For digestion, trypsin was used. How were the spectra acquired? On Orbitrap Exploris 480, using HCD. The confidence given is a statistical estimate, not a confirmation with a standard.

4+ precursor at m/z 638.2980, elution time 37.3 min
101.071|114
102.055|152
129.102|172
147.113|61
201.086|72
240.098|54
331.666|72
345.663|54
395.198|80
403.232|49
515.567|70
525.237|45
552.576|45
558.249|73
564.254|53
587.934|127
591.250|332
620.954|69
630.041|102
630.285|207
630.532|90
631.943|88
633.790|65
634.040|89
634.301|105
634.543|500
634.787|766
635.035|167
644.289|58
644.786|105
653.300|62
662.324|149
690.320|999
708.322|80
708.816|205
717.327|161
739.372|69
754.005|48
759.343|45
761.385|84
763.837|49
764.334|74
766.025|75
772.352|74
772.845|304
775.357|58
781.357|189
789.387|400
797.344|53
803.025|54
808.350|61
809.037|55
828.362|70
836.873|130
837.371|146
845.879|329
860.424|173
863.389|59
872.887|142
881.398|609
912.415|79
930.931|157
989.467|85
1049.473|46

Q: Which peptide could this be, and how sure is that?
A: DRDFGVVAEQQQQHHQEDQQK
Conf.: very strong, 99%

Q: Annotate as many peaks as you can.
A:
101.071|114 [Imm-Q]
102.055|152 [Imm-E]
129.102|172 [y1-H2O]
147.113|61 [y1]
201.086|72 [int AE]
240.098|54 [unassigned]
331.666|72 [unassigned]
345.663|54 [b6++]
395.198|80 [b7++]
403.232|49 [y3]
515.567|70 [unassigned]
525.237|45 [y8++]
552.576|45 [unassigned]
558.249|73 [unassigned]
564.254|53 [y13+++]
587.934|127 [y14+++]
591.250|332 [b5]
620.954|69 [y15+++]
630.041|102 [unassigned]
630.285|207 [unassigned]
630.532|90 [unassigned]
631.943|88 [unassigned]
633.790|65 [p-H2O++++]
634.040|89 [p-NH3++++]
634.301|105 [unassigned]
634.543|500 [unassigned]
634.787|766 [unassigned]
635.035|167 [unassigned]
644.289|58 [y10-H2O++]
644.786|105 [y10-NH3++]
653.300|62 [y10++]
662.324|149 [a6]
690.320|999 [b6]
708.322|80 [y11-H2O++]
708.816|205 [y11-NH3++]
717.327|161 [y11++]
739.372|69 [unassigned]
754.005|48 [unassigned]
759.343|45 [b19+++]
761.385|84 [unassigned]
763.837|49 [unassigned]
764.334|74 [unassigned]
766.025|75 [unassigned]
772.352|74 [unassigned]
772.845|304 [y12-NH3++]
775.357|58 [y6]
781.357|189 [y12++]
789.387|400 [b7]
797.344|53 [unassigned]
803.025|54 [unassigned]
808.350|61 [unassigned]
809.037|55 [unassigned]
828.362|70 [unassigned]
836.873|130 [y13-H2O++]
837.371|146 [y13-NH3++]
845.879|329 [y13++]
860.424|173 [b8]
863.389|59 [unassigned]
872.887|142 [y14-NH3++]
881.398|609 [y14++]
912.415|79 [y7]
930.931|157 [y15++]
989.467|85 [b9]
1049.473|46 [y8]

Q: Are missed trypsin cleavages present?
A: Missed cleavages: 1; C-terminal to R2.

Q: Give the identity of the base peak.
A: Ion b6 is the peak at m/z 690.320: the first 6 residues (DRDFGV), charge 1+.